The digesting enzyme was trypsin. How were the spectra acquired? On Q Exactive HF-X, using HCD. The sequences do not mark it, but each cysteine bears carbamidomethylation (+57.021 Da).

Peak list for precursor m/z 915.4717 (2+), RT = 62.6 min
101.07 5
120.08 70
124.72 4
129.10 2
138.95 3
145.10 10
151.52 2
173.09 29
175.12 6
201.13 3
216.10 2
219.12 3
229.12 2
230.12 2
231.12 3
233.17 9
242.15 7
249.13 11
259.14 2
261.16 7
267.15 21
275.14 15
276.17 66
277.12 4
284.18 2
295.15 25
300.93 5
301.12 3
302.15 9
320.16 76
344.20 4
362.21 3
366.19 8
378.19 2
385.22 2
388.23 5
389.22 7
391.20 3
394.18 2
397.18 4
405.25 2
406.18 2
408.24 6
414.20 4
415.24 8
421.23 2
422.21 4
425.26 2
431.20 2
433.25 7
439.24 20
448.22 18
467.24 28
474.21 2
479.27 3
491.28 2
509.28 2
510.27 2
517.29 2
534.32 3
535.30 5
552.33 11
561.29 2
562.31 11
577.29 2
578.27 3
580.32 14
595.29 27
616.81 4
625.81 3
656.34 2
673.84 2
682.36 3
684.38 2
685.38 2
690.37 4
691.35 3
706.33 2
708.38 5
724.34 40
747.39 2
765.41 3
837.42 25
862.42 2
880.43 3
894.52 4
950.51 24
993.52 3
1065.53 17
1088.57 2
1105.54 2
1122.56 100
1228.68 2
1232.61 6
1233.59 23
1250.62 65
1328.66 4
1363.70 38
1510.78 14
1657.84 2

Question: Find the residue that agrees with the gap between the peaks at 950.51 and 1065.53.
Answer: The interval measures 115.02 and matches aspartate (D), residue mass 115.03.

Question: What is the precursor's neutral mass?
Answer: 1828.929 Da = 2 × (m/z − 1.00728).

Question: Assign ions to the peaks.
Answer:
mz,ion
175.12,y(1) +R
276.17,y(2) +T
391.20,y(3) +D
448.22,y(4) +G
595.29,y(5) +F
724.34,y(6) +E
837.42,y(7) +I
950.51,y(8) +L
1065.53,y(9) +D
1122.56,y(10) +G
1250.62,y(11) +Q
625.81,y(11)(2+)
1363.70,y(12) +L
682.36,y(12)(2+)
1510.78,y(13) +F
1657.84,y(14) +F
173.09,b(2) +TA
320.16,b(3) +F
467.24,b(4) +F
580.32,b(5) +L
708.38,b(6) +Q
765.41,b(7) +G
880.43,b(8) +D
993.52,b(9) +L
259.14,y(2)-NH3
431.20,y(4)-NH3
706.33,y(6)-H2O
1105.54,y(10)-NH3
1232.61,y(11)-H2O
1233.59,y(11)-NH3
616.81,y(11)-H2O(2+)
673.84,y(12)-NH3(2+)
302.15,b(3)-H2O
562.31,b(5)-H2O
690.37,b(6)-H2O
691.35,b(6)-NH3
747.39,b(7)-H2O
862.42,b(8)-H2O
145.10,a(2)
439.24,a(4)
552.33,a(5)
201.13,int. DL-CO
219.12,int. AF
229.12,int. DL
233.17,int. FL-CO
242.15,int. LQ
249.13,int. EF-CO
261.16,int. FL
267.15,int. FF-CO
277.12,int. EF
295.15,int. FF
301.12,int. QGD
366.19,int. AFF
389.22,int. FLQ
408.24,int. FFL
414.20,int. LQGD
479.27,int. AFFL
101.07,Imm-Q
120.08,Imm-F

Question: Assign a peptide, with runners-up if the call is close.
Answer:
1) TAFFLQGDLIEFGDTR, 99%

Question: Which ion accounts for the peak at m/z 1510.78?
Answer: m/z 1510.78 corresponds to y(13), i.e. the last 13 residues (FLQGDLIEFGDTR), charge 1+.

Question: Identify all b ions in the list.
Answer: b2, b3, b4, b5, b6, b7, b8 and b9.

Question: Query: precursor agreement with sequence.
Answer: The m/z calculates to 915.4571, so the error is +16.0 ppm.